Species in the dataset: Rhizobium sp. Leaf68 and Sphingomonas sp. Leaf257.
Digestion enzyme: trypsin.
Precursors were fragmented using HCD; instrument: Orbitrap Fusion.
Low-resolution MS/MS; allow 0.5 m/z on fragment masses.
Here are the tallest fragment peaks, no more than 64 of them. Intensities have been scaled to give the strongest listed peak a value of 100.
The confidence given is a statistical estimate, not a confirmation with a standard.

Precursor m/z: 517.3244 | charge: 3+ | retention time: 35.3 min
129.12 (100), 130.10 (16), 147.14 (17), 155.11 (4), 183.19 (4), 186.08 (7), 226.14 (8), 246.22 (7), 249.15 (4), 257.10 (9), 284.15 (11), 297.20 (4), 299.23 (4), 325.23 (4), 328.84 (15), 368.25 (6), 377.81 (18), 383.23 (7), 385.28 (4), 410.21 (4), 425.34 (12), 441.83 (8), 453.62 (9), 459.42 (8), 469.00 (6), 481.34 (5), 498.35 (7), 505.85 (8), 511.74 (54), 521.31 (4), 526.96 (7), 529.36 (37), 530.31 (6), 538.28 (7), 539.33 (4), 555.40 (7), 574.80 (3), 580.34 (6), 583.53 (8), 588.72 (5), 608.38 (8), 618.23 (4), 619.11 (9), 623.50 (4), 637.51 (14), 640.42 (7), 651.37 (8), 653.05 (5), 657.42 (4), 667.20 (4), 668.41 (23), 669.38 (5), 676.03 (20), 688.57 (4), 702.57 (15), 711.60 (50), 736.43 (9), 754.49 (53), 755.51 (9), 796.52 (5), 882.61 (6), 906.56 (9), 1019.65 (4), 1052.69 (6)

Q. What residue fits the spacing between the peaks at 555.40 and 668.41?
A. A residue mass of 113.08, that of leucine or isoleucine (L/I), matches the observed gap of 113.01.

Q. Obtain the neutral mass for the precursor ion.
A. With 1.00728 as the proton mass, (m/z − 1.00728) × 3 = 1548.951 Da.

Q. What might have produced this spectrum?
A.
1) KANALGLKPKPWVK: high

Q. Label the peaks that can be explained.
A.
y1-H2O 129.12
y1 147.14
b2-NH3 183.19
y2 246.22
b3-NH3 297.20
b4-NH3 368.25
y6^2 377.81
b4 385.28
y7^2 441.83
b5-NH3 481.34
y9^2 526.96
y4 529.36
y4+i 530.31
b6-NH3 538.28
b6 555.40
y10^2 583.53
y11^2 619.11
b12^2 653.05
y5 657.42
b7 668.41
b7+i 669.38
y12^2 676.03
b13^2 702.57
y13^2 711.60
y6-H2O 736.43
y6 754.49
y6+i 755.51
b8 796.52
y7 882.61
y9 1052.69